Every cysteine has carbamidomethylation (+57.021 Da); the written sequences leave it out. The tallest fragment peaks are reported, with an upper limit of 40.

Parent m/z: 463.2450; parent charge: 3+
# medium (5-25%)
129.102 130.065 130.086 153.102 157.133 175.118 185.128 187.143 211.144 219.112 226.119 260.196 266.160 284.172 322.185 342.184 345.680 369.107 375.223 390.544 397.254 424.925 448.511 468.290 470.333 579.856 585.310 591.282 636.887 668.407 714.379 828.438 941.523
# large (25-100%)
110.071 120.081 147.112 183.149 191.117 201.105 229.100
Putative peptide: AFPMLCSLALHK, probability 99%
Modified residues: only the fixed ones
Calculated monoisotopic mass: 1386.7152 Da
Taxon: Homo sapiens
Measured neutral mass: 1386.713 Da
Fragment matches: 147.112 = y1; 284.172 = y2; 397.254 = y3; 468.290 = y4; 668.407 = y6; 828.438 = y7; 941.523 = y8; 585.310 = y10^2; 390.544 = y10^3; 219.112 = b2; 129.102 = y1-H2O; 130.086 = y1-NH3; 266.160 = y2-H2O; 191.117 = a2; 157.133 = int LA-CO; 185.128 = int LA; 201.105 = int PM-CO; 229.100 = int PM; 322.185 = int ALH; 342.184 = int PML; 110.071 = Imm-H; 120.081 = Imm-F

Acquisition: Species: Homo sapiens. Recorded for this sample: strain: K562; treatment: none (nuclear proteome); extract: nuclear extract, FASP digest; method: label-free, SAX fractionation; fraction: SAX pH 8. The proteins had been digested by trypsin. Ion dissociation was performed by HCD.